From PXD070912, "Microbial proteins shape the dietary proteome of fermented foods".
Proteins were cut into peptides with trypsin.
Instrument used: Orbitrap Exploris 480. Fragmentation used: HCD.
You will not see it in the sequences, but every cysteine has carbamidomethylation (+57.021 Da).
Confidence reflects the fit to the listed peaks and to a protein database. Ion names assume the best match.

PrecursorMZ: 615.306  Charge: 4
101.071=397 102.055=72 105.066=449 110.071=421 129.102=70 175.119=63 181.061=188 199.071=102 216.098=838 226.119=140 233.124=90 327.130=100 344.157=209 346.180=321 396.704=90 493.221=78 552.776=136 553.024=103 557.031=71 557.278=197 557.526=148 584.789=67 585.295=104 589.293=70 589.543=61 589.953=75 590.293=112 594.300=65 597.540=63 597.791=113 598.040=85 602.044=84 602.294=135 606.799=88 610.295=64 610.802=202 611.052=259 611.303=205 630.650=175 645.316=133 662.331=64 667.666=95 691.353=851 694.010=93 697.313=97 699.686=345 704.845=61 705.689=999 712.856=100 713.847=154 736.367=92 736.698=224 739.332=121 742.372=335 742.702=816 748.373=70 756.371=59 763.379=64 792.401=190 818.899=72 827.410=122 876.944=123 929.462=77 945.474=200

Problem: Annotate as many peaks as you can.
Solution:
101.071  Q immonium
110.071  H immonium
175.119  y1
199.071  b2-NH3
216.098  b2
226.119  internal QP
327.130  b3-NH3
344.157  b3
346.180  y5++
396.704  y6++
557.278  y9-H2O++
585.295  b10++
589.953  b16+++
594.300  y4
610.802  prec-H2O++++
611.052  prec-NH3++++
611.303  prec-NH3++++ isotope
630.650  y16+++
645.316  y11++
691.353  y5
704.845  y12-H2O++
705.689  y18+++
713.847  y12++
748.373  y19+++
756.371  b14-H2O++
763.379  y13++
792.401  y6
818.899  y14-NH3++
827.410  y14++
876.944  y15++
929.462  y7
945.474  y16++

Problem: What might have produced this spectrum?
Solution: SQQPQHVQVHASTTHTPQQYR, probability 99%

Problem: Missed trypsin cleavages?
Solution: Missed sites: 0.